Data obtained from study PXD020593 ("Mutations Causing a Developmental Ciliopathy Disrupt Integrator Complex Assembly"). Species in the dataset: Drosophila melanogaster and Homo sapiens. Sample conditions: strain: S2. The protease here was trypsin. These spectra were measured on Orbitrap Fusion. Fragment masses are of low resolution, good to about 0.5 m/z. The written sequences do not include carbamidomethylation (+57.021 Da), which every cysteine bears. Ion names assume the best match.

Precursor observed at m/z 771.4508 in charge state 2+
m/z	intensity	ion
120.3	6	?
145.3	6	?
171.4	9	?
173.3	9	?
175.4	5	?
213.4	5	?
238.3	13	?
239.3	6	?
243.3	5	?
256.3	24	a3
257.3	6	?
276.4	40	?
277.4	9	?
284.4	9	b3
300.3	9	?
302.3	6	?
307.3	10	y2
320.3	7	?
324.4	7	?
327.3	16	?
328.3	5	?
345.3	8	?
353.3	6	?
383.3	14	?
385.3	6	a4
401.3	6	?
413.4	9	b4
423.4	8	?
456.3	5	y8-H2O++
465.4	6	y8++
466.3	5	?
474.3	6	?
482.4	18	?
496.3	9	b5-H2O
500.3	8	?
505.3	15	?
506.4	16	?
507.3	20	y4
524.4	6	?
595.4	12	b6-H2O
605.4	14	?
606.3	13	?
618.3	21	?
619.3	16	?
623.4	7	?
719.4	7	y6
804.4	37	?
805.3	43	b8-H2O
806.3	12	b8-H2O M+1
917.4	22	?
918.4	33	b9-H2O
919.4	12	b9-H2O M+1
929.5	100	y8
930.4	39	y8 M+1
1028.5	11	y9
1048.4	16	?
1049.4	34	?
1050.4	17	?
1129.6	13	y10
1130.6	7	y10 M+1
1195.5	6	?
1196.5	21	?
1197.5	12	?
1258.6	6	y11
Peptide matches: {"IGIETVPLLVTVCK": "99%"}
PTMs: only the fixed ones | Elemental formula: C70H124N16O20S | Calculated mass: 1540.8899 Da | Mass error: -1.8 ppm | Protein match: Ribosomal RNA-processing protein 42 (Rrp42, Q29QQ9) | Measured neutral mass: 1540.887 Da | Stretches of unproven order: I1-I3, P7-L8, L9-V10, T11-V12, C13-K14